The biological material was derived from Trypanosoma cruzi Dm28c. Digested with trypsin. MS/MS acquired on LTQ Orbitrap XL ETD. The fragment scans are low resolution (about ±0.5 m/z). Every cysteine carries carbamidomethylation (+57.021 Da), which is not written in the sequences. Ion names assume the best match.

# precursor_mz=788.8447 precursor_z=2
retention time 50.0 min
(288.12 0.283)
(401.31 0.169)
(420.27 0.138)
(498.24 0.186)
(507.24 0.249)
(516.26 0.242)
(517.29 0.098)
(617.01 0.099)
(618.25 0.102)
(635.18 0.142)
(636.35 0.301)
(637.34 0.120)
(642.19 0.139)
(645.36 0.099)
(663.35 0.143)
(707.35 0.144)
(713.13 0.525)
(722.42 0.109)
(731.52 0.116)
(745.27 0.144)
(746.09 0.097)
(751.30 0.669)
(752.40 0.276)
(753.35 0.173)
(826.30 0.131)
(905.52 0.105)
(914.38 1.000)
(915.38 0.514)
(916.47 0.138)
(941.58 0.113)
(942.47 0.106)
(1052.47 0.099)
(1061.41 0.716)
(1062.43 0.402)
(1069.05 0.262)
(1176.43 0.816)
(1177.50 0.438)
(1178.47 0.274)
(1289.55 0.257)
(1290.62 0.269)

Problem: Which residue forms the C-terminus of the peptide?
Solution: Lysine [K].

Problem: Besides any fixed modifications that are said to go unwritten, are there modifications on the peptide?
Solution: No modifications to list.

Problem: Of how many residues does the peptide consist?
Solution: Peptide length = 13 residues.

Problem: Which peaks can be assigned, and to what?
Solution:
420.27  y(3)+
507.24  y(4)+
636.35  y(5)+
751.30  y(6)+
914.38  y(7)+
1061.41  y(8)+
1176.43  y(9)+
1289.55  y(10)+
288.12  b(3)+
401.31  b(4)+
516.26  b(5)+
663.35  b(6)+
826.30  b(7)+
618.25  y(5)-H2O+
498.24  b(5)-H2O+
1052.47  b(9)-H2O+
645.36  y(10)++ or b(6)-H2O+
517.29  b(5)+ M+1
637.34  y(5)+ M+1
752.40  y(6)+ M+1
915.38  y(7)+ M+1
1062.43  y(8)+ M+1
1177.50  y(9)+ M+1

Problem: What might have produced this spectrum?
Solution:
* TGEIDFYDESICK - 0.99

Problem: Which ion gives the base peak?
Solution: The ion at m/z 914.38 is y(7)+, corresponding to the last 7 residues (YDESICK), charge 1+.

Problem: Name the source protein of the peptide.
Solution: Phosphoenolpyruvate carboxykinase (ATP), glycosomal (PEPCK, P51058), residues 292 to 304; it is shared, with other genes numbering 11.

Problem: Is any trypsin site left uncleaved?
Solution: None were missed.